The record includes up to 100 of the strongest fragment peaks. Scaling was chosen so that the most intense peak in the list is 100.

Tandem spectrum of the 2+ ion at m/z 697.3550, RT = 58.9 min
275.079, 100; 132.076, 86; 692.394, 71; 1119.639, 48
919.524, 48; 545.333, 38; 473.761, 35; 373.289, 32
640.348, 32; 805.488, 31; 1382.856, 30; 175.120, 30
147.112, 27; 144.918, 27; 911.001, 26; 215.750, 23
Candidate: NC[Carbamidomethyl]SLNLFGDLIK, probability 90%
Mods: carbamidomethylation on C2
Precursor error: -8.4 ppm
Share of listed intensity explained: 58%
Bond coverage: 7 of 11
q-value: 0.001
Protein's organism: Caenorhabditis elegans
Order not fixed by the main ion series: S3-L4, G8-I11
Annotated peaks: y1 at 147.11; b2 at 275.08; y5 at 545.33; y11 2+ at 640.35; y6 at 692.39; y7 at 805.49; y8 at 919.52; y10 at 1119.64

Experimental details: Sample from Caenorhabditis elegans. Proteins were cut into peptides with trypsin. Recorded with HCD fragmentation (instrument: Orbitrap Exploris 480).